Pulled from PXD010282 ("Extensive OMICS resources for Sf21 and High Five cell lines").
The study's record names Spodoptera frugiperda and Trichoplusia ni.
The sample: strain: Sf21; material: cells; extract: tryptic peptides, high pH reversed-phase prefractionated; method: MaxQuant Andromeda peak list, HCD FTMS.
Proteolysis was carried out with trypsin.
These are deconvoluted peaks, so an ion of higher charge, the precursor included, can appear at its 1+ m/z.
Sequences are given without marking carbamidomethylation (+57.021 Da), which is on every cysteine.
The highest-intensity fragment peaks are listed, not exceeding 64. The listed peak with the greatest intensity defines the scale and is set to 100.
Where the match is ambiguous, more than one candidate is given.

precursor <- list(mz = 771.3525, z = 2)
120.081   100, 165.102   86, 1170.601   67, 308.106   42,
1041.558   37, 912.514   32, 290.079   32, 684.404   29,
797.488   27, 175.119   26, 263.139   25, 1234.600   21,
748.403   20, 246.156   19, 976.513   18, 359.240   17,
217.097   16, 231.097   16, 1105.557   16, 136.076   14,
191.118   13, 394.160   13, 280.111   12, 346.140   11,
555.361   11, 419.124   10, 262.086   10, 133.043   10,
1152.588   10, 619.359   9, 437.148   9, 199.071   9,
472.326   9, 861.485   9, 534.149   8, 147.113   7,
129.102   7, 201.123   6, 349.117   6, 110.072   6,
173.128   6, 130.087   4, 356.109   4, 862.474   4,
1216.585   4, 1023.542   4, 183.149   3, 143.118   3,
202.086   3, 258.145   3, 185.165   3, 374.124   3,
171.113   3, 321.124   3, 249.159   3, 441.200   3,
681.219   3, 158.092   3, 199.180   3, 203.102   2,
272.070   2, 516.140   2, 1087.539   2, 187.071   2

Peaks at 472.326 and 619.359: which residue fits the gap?
A gap of 147.033 fits methionine (M) with oxidation, residue mass 147.035.

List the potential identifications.
FCEEDIEM[Oxidation]ILAR - 0.99

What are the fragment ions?
y1 +R (175.119), y2 +A (246.156), y3 +L (359.240), y4 +I (472.326), y5 +M[Oxidation] (619.359), y6 +E (748.403), y7 +I (861.485), y8 +D (976.513), y9 +E (1105.557), y10 +E (1234.600), b2 +FC (308.106), b3 +E (437.148), b5 +ED (681.219), y1-NH3 (158.092), y5-CH4SO (555.361), y6-CH4SO (684.404), y7-CH4SO (797.488), y8-CH4SO (912.514), y9-CH4SO (1041.558), y9-H2O (1087.539), y10-CH4SO (1170.601), y10-H2O (1216.585), a2 (280.111), int(CEE) (419.124), int(CEED) (534.149), imm(F) (120.081), imm(C(cam)) (133.043)

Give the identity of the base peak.
It is imm(F) at m/z 120.081: the immonium ion of phenylalanine.

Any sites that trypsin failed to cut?
No.

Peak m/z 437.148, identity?
The ion b3 accounts for m/z 437.148: the first 3 residues (FCE), charge 1+.